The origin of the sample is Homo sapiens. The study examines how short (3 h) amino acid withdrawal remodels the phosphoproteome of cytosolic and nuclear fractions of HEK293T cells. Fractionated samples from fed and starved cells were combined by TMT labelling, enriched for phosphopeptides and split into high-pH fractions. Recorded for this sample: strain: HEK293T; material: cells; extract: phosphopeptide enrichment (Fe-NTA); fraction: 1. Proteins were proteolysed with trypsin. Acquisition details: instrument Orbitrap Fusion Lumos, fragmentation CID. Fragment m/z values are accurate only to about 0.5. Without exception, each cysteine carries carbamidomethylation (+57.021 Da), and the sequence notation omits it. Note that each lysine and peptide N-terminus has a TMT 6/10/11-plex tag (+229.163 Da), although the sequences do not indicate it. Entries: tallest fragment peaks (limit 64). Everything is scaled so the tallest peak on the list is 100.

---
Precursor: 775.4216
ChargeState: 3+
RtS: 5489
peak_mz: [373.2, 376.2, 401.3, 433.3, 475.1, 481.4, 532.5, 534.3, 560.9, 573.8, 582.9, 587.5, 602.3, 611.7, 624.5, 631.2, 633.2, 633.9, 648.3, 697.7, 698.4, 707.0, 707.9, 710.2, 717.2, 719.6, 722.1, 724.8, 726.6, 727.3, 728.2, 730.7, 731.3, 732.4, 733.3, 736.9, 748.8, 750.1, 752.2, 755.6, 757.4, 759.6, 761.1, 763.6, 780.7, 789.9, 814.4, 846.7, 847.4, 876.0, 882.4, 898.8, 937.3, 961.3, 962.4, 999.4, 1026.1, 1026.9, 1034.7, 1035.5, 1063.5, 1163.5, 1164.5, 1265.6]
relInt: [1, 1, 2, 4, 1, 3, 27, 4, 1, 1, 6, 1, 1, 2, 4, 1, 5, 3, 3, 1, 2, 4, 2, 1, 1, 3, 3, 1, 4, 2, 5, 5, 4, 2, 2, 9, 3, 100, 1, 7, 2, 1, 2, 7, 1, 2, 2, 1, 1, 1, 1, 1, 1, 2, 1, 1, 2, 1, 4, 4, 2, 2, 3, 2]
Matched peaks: y2 = 433.3, y3 = 534.3, y4 = 648.3, b5 2+ = 532.5, b6 = 1164.5, b8 2+ = 707.0, y6-H3PO4 = 814.4, y7-H3PO4 2+ = 481.4, b7-H2O 2+ = 624.5
Best candidate: KLTFDTTFS(ph)PNTGK [98%]
Modified residues: phosphorylation on S9 | Chemical formula: C94[13C]12H170N20[15N]3O32P | Calculated mass: 2323.2433 Da | Explained intensity: 19% | Backbone bonds with an ion: 6 of 13 | Protein: Non-selective voltage-gated ion channel VDAC2 (VDAC2, P45880) | Protein positions: 107-120 | Measured neutral mass: 2323.243 Da